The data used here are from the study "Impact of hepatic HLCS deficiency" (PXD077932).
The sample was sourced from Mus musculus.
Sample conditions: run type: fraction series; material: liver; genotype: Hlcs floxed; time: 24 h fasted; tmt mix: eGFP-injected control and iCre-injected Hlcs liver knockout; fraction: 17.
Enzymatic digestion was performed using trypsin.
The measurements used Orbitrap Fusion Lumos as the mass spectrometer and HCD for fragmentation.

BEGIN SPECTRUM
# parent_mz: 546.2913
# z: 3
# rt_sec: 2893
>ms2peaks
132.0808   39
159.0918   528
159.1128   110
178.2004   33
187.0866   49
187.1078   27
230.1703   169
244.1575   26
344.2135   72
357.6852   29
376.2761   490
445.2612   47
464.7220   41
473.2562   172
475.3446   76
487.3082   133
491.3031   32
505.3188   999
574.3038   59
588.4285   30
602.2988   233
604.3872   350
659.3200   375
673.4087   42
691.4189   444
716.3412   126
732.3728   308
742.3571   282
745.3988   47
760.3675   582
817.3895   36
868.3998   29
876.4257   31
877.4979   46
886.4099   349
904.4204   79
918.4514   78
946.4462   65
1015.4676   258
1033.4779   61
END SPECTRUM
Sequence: (tmt)-NEEGTWSVEK(tmt) (confidence 99%)
Calculated monoisotopic mass: 1635.8510 Da; Precursor mass error: +0.7 ppm; Intensity explained: 85%; Bond coverage: 9 of 9; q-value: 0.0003; Protein: Selenium-binding protein 2 (Selenbp2, Q63836); Protein positions: 280-289; Taxon: Mus musculus; Stretches of unproven order: none
Annotation: 505.3188 -> y2; 760.3675 -> b5; 159.0918 -> imm(W); 376.2761 -> y1; 691.4189 -> y4; 659.3200 -> b4; 604.3872 -> y3; 732.3728 -> a5; 742.3571 -> b5-18; 1015.4676 -> b7-18; 602.2988 -> b3; 473.2562 -> b2; 230.1703 -> whole tag; 487.3082 -> y2-18; 159.1128 -> int(SV-28); 918.4514 -> a6; 344.2135 -> b1; 946.4462 -> b6; 1033.4779 -> b7; 574.3038 -> a3; 445.2612 -> a2; 877.4979 -> y5; 673.4087 -> y4-18; 187.1078 -> int(SV); 244.1575 -> y2-18^2+